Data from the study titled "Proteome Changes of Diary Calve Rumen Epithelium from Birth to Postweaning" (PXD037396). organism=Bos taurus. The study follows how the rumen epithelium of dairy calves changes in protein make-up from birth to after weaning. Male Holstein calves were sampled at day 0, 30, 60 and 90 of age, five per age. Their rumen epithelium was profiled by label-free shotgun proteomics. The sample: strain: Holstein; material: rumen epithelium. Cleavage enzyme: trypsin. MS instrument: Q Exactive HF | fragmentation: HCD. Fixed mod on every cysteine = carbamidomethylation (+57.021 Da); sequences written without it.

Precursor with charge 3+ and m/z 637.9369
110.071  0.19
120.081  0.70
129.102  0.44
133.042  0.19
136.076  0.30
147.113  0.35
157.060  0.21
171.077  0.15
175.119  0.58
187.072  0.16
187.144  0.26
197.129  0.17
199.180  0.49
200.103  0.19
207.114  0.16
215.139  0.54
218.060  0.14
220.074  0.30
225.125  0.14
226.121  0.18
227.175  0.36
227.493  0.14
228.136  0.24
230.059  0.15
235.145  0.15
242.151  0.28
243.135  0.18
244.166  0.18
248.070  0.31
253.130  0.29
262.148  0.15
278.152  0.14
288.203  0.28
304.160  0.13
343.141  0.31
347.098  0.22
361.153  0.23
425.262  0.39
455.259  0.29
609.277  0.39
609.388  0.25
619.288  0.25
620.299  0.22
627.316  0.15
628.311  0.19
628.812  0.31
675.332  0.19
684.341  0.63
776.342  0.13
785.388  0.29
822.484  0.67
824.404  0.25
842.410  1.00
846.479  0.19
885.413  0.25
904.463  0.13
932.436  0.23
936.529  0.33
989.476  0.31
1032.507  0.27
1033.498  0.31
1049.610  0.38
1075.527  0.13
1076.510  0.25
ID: CSLCGEESFGTGSDHLR
ID confidence: 99%
Other possibilities: -
Modified residues: only the fixed ones | Elemental formula: C76H118N24O30S2 | Error: +0.1 ppm | Bond coverage: 11 of 16 | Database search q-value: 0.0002 | Source protein: PGM5 protein (PGM5, A6QNJ7) | Residues: 376-392 | Taxon: Bos taurus | Residues whose order the peaks leave open: C1-S2, C4-E7, S13-D14
Interpreted peaks: {"imm(H)": 110.07, "imm(F)": 120.08, "a1": 133.04, "y1": 175.12, "a2": 220.07, "b2-H2O": 230.06, "b2": 248.07, "y2": 288.20, "b3-H2O": 343.14, "b3": 361.15, "y3": 425.26, "y5": 627.32, "y6": 684.34, "y7": 785.39, "y8-H2O": 824.40, "y8": 842.41, "y9": 989.48, "y10": 1076.51}